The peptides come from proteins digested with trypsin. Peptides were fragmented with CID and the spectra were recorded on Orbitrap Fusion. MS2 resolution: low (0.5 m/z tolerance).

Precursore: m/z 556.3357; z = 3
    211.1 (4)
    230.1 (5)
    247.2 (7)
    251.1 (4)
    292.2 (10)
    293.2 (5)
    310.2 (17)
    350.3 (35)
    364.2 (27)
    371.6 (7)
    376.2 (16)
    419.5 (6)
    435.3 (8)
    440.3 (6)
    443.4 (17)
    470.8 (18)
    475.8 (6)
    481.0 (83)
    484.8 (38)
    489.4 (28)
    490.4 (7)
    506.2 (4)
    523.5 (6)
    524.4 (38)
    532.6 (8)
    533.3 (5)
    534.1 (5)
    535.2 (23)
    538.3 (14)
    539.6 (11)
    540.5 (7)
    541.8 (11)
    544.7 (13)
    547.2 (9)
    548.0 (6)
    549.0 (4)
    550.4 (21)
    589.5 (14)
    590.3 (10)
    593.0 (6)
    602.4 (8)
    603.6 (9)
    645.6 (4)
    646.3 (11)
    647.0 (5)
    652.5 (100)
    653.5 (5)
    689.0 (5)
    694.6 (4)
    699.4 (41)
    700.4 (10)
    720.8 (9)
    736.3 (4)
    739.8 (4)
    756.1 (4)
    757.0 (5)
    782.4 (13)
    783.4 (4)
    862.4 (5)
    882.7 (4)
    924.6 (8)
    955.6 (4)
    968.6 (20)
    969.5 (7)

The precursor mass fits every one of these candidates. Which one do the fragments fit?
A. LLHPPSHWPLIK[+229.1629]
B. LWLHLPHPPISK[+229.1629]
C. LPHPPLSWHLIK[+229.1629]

Final answer: A, LLHPPSHWPLIK[+229.1629]. Ion types: b and y; matched: 17 for A, 4 for B and 10 for C.

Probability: 99%
Peak annotations:
652.5	y9^2+
481.0	y10^3+
699.4	y4
484.8	b8^2+
524.4	b9-H2O^2+
350.3	y4^2+
489.4	y2
364.2	b3
550.4	precursor-H2O^3+
968.6	b8
443.4	y5^2+ or b4-H2O
376.2	y1
782.4	b7
646.3	b11^2+
700.4	y4 M+1
720.8	y10^2+
602.4	y3
490.4	y2 M+1
969.5	b8 M+1
533.3	b9^2+
783.4	b7 M+1